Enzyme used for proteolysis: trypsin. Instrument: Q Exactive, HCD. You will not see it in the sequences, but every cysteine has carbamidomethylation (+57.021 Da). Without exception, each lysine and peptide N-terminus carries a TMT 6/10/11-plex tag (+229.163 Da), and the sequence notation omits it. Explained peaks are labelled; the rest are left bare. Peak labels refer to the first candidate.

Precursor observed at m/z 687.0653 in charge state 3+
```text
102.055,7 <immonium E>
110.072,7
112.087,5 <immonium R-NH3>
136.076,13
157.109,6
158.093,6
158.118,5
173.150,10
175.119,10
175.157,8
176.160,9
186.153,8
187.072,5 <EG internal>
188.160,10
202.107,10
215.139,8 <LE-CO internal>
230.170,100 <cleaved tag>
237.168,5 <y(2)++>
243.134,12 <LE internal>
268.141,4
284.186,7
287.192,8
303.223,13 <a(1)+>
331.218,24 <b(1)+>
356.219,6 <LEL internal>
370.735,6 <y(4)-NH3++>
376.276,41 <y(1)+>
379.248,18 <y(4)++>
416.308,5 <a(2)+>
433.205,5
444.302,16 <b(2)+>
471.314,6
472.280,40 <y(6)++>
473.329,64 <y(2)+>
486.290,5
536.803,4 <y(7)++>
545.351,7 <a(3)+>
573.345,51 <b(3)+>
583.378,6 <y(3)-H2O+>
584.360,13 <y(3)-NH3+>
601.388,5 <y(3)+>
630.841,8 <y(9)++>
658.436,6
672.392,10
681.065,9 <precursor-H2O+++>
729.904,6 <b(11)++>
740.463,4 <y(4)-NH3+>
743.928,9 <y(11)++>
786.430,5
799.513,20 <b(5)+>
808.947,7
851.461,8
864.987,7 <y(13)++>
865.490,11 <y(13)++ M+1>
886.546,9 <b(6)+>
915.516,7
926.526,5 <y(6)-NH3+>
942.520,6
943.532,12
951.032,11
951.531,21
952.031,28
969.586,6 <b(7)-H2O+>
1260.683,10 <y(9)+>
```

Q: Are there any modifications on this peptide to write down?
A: None.

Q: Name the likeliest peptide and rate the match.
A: TLELISTEGERQPK (confidence 0.99)

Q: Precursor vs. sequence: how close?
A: By calculation the m/z is 687.0648, which means an error of +0.7 ppm.

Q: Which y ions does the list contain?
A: y1, y2, y3, y4, y6, y7, y9, y11 and y13.